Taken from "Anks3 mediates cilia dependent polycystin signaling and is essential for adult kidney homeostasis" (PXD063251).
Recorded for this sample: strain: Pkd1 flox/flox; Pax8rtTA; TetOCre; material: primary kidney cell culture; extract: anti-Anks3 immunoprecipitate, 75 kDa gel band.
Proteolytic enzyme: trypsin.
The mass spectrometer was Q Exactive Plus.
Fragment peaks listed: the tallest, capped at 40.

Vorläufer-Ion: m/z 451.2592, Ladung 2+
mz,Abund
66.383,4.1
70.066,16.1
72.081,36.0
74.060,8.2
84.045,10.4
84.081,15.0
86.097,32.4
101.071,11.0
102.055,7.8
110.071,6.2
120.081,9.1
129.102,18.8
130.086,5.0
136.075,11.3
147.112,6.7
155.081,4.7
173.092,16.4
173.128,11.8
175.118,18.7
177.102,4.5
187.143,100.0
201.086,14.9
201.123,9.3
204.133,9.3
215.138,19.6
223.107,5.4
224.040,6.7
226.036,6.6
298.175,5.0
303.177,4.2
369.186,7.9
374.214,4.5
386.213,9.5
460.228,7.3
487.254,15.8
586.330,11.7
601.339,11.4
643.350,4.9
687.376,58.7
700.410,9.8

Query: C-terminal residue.
R = arginine.

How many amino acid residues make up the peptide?
8 residues in total.

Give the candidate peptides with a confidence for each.
TITVTPNR (near certain, 99%)

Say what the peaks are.
70.066 immonium P
72.081 immonium V
74.060 a1
86.097 immonium L/I
173.128 internal-TV-CO
175.118 y1
187.143 a2
201.123 internal-TV
215.138 b2
298.175 b3-H2O
369.186 y3-NH3
386.213 y3
586.330 y5
687.376 y6